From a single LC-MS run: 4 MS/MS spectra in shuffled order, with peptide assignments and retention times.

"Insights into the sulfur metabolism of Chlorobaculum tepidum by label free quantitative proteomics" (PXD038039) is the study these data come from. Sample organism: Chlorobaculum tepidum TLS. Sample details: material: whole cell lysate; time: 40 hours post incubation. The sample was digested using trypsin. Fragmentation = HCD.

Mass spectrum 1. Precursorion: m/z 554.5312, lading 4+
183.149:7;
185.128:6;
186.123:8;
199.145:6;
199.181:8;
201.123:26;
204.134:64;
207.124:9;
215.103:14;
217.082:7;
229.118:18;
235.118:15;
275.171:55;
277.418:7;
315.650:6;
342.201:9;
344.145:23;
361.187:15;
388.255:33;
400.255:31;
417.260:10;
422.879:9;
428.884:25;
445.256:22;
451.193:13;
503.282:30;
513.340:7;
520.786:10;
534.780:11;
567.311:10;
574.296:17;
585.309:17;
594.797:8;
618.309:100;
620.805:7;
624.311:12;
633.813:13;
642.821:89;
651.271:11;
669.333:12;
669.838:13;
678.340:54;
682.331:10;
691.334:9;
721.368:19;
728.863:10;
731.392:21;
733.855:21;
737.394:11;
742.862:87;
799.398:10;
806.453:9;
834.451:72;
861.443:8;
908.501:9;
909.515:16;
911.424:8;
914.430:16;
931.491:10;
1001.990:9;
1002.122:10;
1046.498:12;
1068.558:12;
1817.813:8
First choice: PPLHEFLPHTDAEIDDLAGK, confident
Peak labels:
204.134 y2
275.171 y3
388.255 y4
503.282 y5
618.309 y6
731.392 y7
1046.498 y10
691.334 y13++
445.256 b4
574.296 b5
721.368 b6
361.187 b6++
834.451 b7
1068.558 b9
534.780 b9++
585.309 b10++
642.821 b11++
428.884 b11+++
678.340 b12++
742.862 b13++
799.398 b14++
914.430 b16++
186.123 y2-H2O
682.331 y13-H2O++
1001.990 y18-H2O++
633.813 b11-H2O++
669.333 b12-H2O++
733.855 b13-H2O++
417.260 a4
806.453 a7
185.128 int LA
201.123 int ID-CO
207.124 int PH-CO
217.082 int TD
229.118 int ID
235.118 int PH
344.145 int IDD
451.193 int PHTD
624.311 int PLHEF
651.271 int PHTDAE
737.394 int PLHEFL
669.838 b12-H2O++ isotope
Retention time: 136.8 min

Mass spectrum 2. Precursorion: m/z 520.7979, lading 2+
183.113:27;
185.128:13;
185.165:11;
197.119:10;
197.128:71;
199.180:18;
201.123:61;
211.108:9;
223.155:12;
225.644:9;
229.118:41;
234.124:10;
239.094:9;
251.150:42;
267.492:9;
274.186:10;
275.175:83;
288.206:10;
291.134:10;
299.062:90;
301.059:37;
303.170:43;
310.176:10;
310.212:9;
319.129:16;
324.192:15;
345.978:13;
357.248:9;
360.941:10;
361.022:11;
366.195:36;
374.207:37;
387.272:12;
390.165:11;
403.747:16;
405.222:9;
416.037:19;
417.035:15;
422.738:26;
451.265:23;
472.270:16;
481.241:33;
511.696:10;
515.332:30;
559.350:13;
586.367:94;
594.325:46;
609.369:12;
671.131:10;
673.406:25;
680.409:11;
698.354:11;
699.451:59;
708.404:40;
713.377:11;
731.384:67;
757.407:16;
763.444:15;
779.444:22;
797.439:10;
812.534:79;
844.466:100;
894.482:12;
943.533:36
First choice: PVLHLNGYK, confident
Peak labels:
310.176 y2
481.241 y4
594.325 y5
731.384 y6
366.195 y6++
844.466 y7
422.738 y7++
943.533 y8
472.270 y8++
197.128 b2
310.212 b3
894.482 b8
Retention time: 134.5 min

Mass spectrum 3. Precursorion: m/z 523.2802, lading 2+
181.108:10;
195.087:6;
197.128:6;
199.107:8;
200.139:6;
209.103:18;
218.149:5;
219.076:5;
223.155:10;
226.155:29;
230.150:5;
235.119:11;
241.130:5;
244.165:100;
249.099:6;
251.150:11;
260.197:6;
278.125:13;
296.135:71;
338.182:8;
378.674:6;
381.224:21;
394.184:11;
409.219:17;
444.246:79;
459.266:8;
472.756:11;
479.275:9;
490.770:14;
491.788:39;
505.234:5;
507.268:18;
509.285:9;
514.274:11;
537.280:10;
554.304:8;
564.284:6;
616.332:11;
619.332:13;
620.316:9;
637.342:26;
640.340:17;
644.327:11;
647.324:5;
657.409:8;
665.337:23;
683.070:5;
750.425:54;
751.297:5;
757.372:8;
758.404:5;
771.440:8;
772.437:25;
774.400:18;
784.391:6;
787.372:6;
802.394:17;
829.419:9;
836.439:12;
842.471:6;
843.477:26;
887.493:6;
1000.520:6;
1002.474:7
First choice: TGHLQQHPK, confident
Peak labels:
244.165 y2
381.224 y3
509.285 y4
637.342 y5
750.425 y6
444.246 y7++
472.756 y8++
296.135 b3
409.219 b4
537.280 b5
665.337 b6
802.394 b7
226.155 y2-H2O
620.316 y5-NH3
278.125 b3-H2O
647.324 b6-H2O
784.391 b7-H2O
774.400 a7
514.274 precursor-H2O++
195.087 int GH
223.155 int HL-CO
235.119 int HP
251.150 int HL
394.184 int QQH
507.268 int HLQQ
Retention time: 66.0 min

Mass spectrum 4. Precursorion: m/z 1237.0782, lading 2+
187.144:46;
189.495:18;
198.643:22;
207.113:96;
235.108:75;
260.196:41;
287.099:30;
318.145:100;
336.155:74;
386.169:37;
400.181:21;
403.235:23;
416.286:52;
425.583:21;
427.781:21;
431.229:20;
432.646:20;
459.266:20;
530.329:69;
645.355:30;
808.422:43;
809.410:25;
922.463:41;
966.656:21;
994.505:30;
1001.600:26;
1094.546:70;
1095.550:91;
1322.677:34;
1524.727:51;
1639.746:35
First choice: SFTIGDNVDSDN[Deamidated]ITANYDNGVLK, probable
Peak labels:
260.196 y2
416.286 y4
530.329 y5
645.355 y6
808.422 y7
922.463 y8
1094.546 y10
1524.727 y14
1639.746 y15
235.108 b2
336.155 b3
318.145 b3-H2O
431.229 b4-H2O
207.113 a2
287.099 int GDN
386.169 int GDNV
400.181 int IGDN
1095.550 y10 isotope
Retention time: 129.7 min